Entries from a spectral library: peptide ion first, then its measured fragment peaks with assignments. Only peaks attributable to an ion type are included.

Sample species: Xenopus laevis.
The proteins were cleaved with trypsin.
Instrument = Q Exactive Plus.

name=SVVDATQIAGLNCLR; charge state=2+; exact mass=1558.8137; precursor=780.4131
# Ion m/z;rel_int %;annotation
746.395;100;y7
159.112;58;a2
859.476;52;y8
187.107;50;b2
675.358;45;y6
1088.580;34;y10
1274.654;31;y12
987.551;29;y9
505.258;12;y4
1373.728;12;y13
175.120;10;y1
215.103;10;int. VD
401.202;10;b4
$$$$
Assignment confidence: 0.99

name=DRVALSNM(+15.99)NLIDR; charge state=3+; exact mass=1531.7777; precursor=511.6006
# Ion m/z;rel_int %;annotation
403.228;100;y3
175.118;83;y1
756.395;46;b7
290.145;38;y2
555.321;37;b5
442.239;34;b4
516.312;33;y4
642.353;21;b6
452.220;19;b8²⁺
527.328;12;a5
228.133;10;int. NL
624.339;9;b6-H2O
446.219;8;y7²⁺
158.092;7;y1-NH3
200.139;7;int. NL-CO
255.108;7;b2-NH3
$$$$
Assignment confidence: 0.99